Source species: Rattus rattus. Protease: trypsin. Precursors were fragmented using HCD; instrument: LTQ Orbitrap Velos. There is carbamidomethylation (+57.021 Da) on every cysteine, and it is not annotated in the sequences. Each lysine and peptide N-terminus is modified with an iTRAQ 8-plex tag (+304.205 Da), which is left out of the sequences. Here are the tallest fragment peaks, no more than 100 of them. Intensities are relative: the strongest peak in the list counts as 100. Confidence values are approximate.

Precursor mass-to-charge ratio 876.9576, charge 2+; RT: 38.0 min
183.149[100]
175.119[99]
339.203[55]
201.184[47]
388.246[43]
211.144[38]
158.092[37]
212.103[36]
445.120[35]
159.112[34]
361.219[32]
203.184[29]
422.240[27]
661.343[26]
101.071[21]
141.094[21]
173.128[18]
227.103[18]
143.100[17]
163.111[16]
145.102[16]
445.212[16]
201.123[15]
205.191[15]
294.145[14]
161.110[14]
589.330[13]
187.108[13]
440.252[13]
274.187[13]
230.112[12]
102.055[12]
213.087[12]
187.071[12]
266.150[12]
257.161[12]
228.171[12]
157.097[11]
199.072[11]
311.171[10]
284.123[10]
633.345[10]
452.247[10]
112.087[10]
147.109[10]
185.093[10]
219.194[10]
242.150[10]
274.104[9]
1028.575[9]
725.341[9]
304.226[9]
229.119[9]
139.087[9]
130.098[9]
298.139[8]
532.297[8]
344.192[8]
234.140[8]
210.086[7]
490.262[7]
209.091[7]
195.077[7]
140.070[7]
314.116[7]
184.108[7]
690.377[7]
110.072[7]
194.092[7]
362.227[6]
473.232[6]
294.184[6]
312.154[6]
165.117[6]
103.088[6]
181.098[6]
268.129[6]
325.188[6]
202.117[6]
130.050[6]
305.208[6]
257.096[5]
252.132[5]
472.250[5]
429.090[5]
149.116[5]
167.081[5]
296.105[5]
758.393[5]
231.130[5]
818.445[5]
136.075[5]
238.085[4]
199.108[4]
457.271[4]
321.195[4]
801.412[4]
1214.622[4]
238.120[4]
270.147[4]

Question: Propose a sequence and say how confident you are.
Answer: M(ox)SGEPIQTVESVR
Match confidence: confident, 99%
Alternative assignments: nothing close

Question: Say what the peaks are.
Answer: 175.119 is y1; 339.203 is internal PIQ; 158.092 is y1-NH3; 361.219 is y3; 661.343 is b4-CH4SO; 101.071 is immonium Q; 589.330 is y5; 440.252 is internal PIQT; 274.187 is y2; 102.055 is immonium E; 257.161 is y2-NH3; 284.123 is internal GEP; 452.247 is b1; 112.087 is immonium R-NH3; 274.104 is internal SGE; 1028.575 is y9; 725.341 is b4; 532.297 is b3-CH4SO; 344.192 is y3-NH3; 490.262 is y4; 690.377 is y6; 362.227 is y3 isotope; 473.232 is y4-NH3; 305.208 is tag ion; 472.250 is y4-H2O; 758.393 is b5-CH4SO; 801.412 is y7-NH3

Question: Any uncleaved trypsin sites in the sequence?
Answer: The peptide contains none.